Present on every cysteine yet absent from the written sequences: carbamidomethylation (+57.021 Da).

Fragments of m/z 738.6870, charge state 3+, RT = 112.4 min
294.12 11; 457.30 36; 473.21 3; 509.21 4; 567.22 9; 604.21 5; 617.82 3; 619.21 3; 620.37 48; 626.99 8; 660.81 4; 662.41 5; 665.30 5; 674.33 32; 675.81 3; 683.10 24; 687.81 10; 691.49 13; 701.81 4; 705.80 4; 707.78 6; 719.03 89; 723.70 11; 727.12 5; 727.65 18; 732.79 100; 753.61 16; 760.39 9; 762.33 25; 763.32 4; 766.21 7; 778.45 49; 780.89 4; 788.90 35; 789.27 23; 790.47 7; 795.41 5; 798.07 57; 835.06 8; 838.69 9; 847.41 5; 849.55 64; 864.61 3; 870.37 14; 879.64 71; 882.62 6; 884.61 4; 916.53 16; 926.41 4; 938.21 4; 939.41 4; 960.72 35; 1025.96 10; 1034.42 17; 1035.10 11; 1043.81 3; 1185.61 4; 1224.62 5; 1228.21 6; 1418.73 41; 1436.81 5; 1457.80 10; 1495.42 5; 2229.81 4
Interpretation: HAIYYDTETGTLASAYYFK (99%)
Molecular formula: C104H144N22O32 | Theoretical neutral mass: 2213.0317 Da | Mass error: +3.4 ppm | Explained intensity: 78% | Bond coverage: 9 of 18 | Precursor neutral mass: 2213.039 Da | Residues the ladder does not order: H1-T7, E8-T11
Fragment assignments:
| m/z | ion |
|---|---|
| 294.12 | y2 |
| 457.30 | y3 |
| 567.22 | b10-H2O²⁺ |
| 617.82 | b11-H2O²⁺ |
| 620.37 | y4 |
| 626.99 | b11²⁺ |
| 674.33 | b12-H2O²⁺ or y5-NH3 |
| 675.81 | y12²⁺ |
| 683.10 | b12²⁺ |
| 691.49 | y5 |
| 719.03 | b13²⁺ |
| 732.79 | precursor-H2O³⁺ |
| 753.61 | b14-H2O²⁺ |
| 760.39 | y6-H2O |
| 762.33 | b14²⁺ |
| 778.45 | y6 |
| 788.90 | b15-H2O²⁺ |
| 798.07 | b15²⁺ |
| 847.41 | b7-NH3 |
| 849.55 | y7 |
| 864.61 | b7 |
| 870.37 | b16-H2O²⁺ |
| 879.64 | b16²⁺ |
| 938.21 | y16-H2O²⁺ |
| 960.72 | b17²⁺ |
| 1025.96 | b18-H2O²⁺ or b18-NH3²⁺ |
| 1034.42 | b18²⁺ |
| 1418.73 | b13-H2O |
| 1436.81 | b13 |

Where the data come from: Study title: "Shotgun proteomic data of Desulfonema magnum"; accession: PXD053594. Source organism: Desulfonema magnum str. Montpellier. Sample conditions: material: cells; medium: propionate; extract: whole-cell lysate, in-solution tryptic digest (shotgun). The protein sample was treated with trypsin for digestion. The instrument was Bruker Daltonics amaZon series. MS2 resolution: low (0.5 m/z tolerance).